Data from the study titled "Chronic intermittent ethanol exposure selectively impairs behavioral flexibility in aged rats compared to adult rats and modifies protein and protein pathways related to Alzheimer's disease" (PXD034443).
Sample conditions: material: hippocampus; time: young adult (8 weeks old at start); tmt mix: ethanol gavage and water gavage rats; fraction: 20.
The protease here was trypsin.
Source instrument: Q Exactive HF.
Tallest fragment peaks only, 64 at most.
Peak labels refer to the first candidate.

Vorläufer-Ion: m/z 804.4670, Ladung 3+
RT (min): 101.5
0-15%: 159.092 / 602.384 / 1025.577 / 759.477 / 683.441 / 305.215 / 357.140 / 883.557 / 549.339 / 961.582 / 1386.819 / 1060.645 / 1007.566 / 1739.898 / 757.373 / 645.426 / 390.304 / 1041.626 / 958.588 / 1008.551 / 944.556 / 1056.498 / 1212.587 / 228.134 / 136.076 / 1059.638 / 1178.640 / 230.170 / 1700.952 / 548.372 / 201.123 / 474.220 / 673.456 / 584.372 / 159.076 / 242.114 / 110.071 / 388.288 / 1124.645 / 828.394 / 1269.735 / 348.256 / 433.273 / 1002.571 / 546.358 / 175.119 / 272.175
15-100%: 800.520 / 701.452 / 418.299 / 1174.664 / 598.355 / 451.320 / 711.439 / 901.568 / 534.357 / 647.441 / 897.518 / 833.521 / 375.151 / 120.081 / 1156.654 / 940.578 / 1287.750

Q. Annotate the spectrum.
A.
y1 451.320
y2 598.355
y3 711.439
y4 897.518
y5 1025.577
y6 1124.645
b1 418.299
b3 602.384
b4 701.452
b5 800.520
b6 901.568
b7 958.588
b8 1059.638
b9 1174.664
b10 1287.750
b11 1386.819
b13 1700.952
y2-CH4SO 534.357
y3-CH4SO 647.441
y4-CH4SO 833.521
y5-CH4SO 961.582
y5-NH3 1008.551
y6-CH4SO 1060.645
b3-H2O 584.372
b4-H2O 683.441
b6-H2O 883.557
b7-H2O 940.578
b8-H2O 1041.626
b9-H2O 1156.654
b10-H2O 1269.735
a1 390.304
a4 673.456
internal TG 159.076
internal VT 201.123
internal VQ 228.134
internal TGTD 375.151
immonium W 159.092
cleaved tag 305.215

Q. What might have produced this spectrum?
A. [TMTpro]-IPSVVTGTDIVQWLM[Oxidation]K[TMTpro]
Certainty: near certain